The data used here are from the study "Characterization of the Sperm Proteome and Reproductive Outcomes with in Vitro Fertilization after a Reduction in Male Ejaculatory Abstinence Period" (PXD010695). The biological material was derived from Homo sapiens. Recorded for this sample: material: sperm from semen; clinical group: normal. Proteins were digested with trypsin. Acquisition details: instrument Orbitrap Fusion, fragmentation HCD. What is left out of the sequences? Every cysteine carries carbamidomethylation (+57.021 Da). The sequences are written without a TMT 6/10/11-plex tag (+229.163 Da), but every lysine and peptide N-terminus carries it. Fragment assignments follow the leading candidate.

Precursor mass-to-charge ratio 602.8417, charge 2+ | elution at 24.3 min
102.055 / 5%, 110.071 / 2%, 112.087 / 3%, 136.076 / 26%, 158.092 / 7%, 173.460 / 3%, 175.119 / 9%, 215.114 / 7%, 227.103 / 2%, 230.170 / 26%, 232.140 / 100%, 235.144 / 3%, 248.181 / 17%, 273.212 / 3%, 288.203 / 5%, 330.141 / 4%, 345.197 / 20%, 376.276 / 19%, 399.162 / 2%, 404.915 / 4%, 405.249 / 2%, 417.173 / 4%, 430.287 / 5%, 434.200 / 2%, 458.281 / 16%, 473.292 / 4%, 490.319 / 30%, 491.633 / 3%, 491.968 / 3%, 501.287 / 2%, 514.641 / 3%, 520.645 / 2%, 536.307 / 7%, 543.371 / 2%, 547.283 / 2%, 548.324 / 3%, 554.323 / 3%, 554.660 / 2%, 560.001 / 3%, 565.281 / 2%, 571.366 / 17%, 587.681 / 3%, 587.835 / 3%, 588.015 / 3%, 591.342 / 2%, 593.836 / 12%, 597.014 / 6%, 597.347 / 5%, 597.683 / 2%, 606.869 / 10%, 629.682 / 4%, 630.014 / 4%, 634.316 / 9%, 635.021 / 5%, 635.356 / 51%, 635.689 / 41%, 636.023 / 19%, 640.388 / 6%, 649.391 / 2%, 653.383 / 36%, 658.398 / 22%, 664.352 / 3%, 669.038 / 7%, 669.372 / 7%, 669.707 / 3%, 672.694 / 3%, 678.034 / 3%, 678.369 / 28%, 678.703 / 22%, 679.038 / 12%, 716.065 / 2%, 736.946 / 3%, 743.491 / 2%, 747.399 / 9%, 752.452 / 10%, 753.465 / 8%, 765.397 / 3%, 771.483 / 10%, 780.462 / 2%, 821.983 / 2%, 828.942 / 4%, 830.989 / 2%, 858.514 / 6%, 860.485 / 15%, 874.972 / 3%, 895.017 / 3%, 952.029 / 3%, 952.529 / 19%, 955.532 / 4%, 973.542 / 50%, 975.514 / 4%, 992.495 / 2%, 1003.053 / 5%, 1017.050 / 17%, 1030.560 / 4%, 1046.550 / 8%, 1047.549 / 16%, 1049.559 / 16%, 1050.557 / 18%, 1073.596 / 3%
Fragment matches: [(175.119, "y1"), (232.140, "y2"), (434.200, "y4"), (547.283, "y5"), (634.316, "y6"), (747.399, "y7"), (860.485, "y8"), (345.197, "b1"), (458.281, "b2"), (571.366, "b3"), (658.398, "b4"), (771.483, "b5"), (858.514, "b6"), (973.542, "b7"), (1030.560, "b8"), (158.092, "y1-NH3"), (215.114, "y2-NH3"), (330.141, "y3-NH3"), (417.173, "y4-NH3"), (640.388, "b4-H2O"), (753.465, "b5-H2O"), (955.532, "b7-H2O"), (430.287, "a2"), (543.371, "a3"), (743.491, "a5"), (593.836, "prec-H2O++"), (112.087, "imm. R-NH3"), (230.170, "whole tag")]
Best match: DLLSISDGR
Assignment confidence: high
Chemical formula: C48[13C]4H90N13[15N]O18
Mass error: +2.2 ppm
Bonds covered: 8 of 8
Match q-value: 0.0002
Source protein: Myeloid leukemia factor 1 (MLF1, P58340)
Precursor neutral mass: 1203.669 Da
Probable co-eluting peptide: DYGVTPEYICK [z=3] - y1 376.276, y2 536.307, b3 565.281, y3 649.391, b4 664.352, b5 765.397